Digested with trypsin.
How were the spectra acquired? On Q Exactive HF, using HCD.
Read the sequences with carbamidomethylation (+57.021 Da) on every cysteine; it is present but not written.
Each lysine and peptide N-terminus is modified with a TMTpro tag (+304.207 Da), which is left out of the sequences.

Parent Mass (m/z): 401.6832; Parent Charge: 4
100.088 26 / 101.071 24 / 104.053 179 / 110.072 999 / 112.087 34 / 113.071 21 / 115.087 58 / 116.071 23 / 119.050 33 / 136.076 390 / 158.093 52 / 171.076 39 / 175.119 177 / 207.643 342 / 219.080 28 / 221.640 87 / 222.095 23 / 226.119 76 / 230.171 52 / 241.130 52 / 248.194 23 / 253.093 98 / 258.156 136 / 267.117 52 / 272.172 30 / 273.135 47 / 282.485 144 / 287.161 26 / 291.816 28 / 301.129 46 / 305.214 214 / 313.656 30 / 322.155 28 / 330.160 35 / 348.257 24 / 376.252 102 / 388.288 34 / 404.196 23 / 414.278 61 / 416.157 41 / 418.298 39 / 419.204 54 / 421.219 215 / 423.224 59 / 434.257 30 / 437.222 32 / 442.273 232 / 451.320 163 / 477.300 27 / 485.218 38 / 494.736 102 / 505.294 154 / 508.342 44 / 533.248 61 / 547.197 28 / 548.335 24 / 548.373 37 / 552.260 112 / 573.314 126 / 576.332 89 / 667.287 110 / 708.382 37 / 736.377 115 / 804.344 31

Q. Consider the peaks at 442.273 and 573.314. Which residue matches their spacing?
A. Subtraction gives 131.041, which matches the residue mass of methionine (M) (131.040).

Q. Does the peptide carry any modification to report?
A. Yes, the peptide carries oxidation on M8.

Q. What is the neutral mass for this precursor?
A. 1602.704 Da, the result of (m/z minus 1.00728) times 4.

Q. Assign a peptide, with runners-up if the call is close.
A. HMYHDMYM[Oxidation]R
Confidence: probable
Next best: none close

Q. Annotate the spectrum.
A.
110.072,immonium H
136.076,immonium Y
442.273,b1
421.219,y3-CH4SO
305.214,tag ion
104.053,immonium M
175.119,y1
258.156,y2-CH4SO
573.314,b2
736.377,b3
552.260,y4-CH4SO
667.287,y5-CH4SO
494.736,b5++
253.093,int HD
221.640,b1++
414.278,a1
158.093,y1-NH3
273.135,int YH-CO
301.129,int YH
416.157,int YHD
485.218,y3
708.382,a3
330.160,b5+++
112.087,immonium R-NH3
437.222,b4++
804.344,y6-CH4SO
322.155,y2
291.816,b4+++
547.197,int MYHD
287.161,b2++

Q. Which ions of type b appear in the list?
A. b1, b2, b3, b4 and b5.